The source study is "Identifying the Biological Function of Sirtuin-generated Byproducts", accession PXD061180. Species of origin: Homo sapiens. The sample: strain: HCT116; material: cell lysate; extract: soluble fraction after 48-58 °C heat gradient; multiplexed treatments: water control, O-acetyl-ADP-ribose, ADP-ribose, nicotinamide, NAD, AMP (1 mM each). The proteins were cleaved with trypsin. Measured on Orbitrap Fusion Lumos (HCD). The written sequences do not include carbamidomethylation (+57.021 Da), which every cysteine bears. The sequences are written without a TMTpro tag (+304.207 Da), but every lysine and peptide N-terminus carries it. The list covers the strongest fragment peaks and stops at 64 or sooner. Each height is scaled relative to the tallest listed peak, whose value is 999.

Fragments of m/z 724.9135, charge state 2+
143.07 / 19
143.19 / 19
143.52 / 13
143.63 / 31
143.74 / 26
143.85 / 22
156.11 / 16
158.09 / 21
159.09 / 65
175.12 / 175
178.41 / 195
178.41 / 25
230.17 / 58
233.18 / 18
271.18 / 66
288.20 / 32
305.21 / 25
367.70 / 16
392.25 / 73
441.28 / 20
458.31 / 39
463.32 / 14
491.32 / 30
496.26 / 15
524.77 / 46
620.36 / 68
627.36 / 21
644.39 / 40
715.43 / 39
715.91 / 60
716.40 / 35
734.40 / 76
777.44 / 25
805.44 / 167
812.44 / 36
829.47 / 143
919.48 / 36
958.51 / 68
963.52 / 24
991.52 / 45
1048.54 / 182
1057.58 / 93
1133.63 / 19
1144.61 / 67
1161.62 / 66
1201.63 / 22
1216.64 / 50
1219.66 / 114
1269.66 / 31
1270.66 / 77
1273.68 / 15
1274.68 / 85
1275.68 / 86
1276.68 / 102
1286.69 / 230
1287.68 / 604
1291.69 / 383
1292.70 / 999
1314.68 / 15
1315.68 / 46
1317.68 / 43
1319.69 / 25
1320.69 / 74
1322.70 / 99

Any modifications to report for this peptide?
The answer is no.

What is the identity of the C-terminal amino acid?
Arginine, symbol R.

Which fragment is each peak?
y1-NH3+ = 158.09, imm. W = 159.09, y1+ = 175.12, y2-NH3+ = 271.18, y2+ = 288.20, cleaved tag = 305.21, b1+ = 392.25, y4-NH3+ = 441.28, y4+ = 458.31, a2+ = 463.32, b2+ = 491.32, b3+ = 620.36, y5-NH3+ = 627.36, y5+ = 644.39, y6+ = 715.43, precursor-H2O++ = 715.91, precursor-NH3++ = 716.40, b4+ = 734.40, a5+ = 777.44, b5+ = 805.44, y7-NH3+ = 812.44, y7+ = 829.47, y8+ = 958.51, a6+ = 963.52, b6+ = 991.52, b7+ = 1048.54, y9+ = 1057.58, a8+ = 1133.63, b8+ = 1161.62

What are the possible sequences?
SVENAWGILR
How sure: very high

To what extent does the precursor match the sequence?
Taking 724.9127 as the calculated m/z, the error equals +1.1 ppm.

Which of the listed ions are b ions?
b1, b2, b3, b4, b5, b6, b7 and b8.

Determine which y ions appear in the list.
y1, y2, y4, y5, y6, y7, y8 and y9.